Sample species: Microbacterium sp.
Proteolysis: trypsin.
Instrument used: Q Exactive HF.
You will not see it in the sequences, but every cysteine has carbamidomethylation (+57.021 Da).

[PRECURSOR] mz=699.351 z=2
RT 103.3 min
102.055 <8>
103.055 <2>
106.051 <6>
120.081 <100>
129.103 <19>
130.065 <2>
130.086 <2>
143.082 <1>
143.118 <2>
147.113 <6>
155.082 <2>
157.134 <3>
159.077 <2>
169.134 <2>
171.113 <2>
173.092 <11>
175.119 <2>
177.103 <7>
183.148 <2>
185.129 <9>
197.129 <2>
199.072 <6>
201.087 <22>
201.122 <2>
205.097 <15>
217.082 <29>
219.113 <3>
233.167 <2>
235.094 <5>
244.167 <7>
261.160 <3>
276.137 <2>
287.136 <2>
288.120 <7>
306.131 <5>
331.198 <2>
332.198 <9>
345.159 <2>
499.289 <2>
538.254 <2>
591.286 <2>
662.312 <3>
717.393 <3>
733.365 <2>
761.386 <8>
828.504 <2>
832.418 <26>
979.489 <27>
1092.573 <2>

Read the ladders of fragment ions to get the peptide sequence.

The precursor is at m/z 699.351, its charge is 2+, and its neutral mass is 1396.687 Da.

Reading the y ions from the C-terminus, with water plus a proton (19.018) as the start:
y1 106.051: +87.033 = S
y2 235.094: +129.043 = E
y3 306.131: +71.037 = A
MH+ - last y ion: 1091.56 = an unassigned stretch

Take a proton (1.007) as the start and read the b series from the N-terminus:
b ion 591.286: +590.279 = an unassigned stretch
b ion 662.312: +71.026 = A
b ion 761.386: +99.074 = V
b ion 832.418: +71.032 = A
b ion 979.489: +147.071 = F
b ion 1092.573: +113.084 = L/I
Delta mass, final b ion to full peptide (MH+ minus water): 287.11 = perhaps T + W (order unknown)

These singly charged ions give only part of the sequence: (590.279 Da)AVAFLAES. Read L as L or I.

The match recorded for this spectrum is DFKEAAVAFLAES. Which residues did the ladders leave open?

590.279: DFKEA, 590.270 by calculation
Whole peptide: calculated 1396.687 Da, measured 1396.687.

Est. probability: 99%
Identified fragments:
- 120.081: Imm-F
- 217.082: y2-H2O
- 979.489: b9
- 832.418: b8
- 201.087: int EA
- 173.092: int EA-CO
- 185.129: int LA
- 332.198: int AFL
- 761.386: b7
- 102.055: Imm-E
- 288.120: y3-H2O
- 106.051: y1
- 235.094: y2
- 306.131: y3
- 662.312: b6
- 157.134: int LA-CO
- 219.113: int AF
- 261.160: int FL
- 1092.573: b10
- 143.118: int AV-CO
- 591.286: b5
- 171.113: int AV
- 233.167: int FL-CO
- 143.082: int AA